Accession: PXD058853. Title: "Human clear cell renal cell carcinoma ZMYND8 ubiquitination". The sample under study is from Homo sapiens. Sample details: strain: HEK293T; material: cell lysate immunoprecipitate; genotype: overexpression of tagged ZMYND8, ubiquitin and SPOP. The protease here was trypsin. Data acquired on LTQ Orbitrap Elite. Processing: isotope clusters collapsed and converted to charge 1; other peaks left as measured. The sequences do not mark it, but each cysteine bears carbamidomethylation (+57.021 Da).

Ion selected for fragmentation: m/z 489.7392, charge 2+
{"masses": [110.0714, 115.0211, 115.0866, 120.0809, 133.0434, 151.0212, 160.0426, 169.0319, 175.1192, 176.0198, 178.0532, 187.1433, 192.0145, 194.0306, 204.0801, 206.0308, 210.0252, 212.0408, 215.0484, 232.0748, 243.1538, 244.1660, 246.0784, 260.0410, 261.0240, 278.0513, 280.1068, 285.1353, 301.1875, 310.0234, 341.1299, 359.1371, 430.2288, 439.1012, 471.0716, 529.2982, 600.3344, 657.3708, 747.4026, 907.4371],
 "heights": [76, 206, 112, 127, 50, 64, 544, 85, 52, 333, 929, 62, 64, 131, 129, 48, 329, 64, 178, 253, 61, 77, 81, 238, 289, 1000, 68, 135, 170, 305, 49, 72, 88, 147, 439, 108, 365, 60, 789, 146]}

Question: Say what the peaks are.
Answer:
ion	m/z
y2 +PK	244.1660
y3 +G	301.1875
y4 +E	430.2288
y5 +V	529.2982
y6 +A	600.3344
y7 +F	747.4026
y8 +C	907.4371
b2 +AC	232.0748
a2	204.0801
Imm-F	120.0809
Imm-C(cam)	133.0434

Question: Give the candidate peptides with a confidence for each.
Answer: ACFAVEGPK
Assignment confidence: secure, 99%

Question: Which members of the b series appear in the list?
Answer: b2.

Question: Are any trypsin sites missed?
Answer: Zero.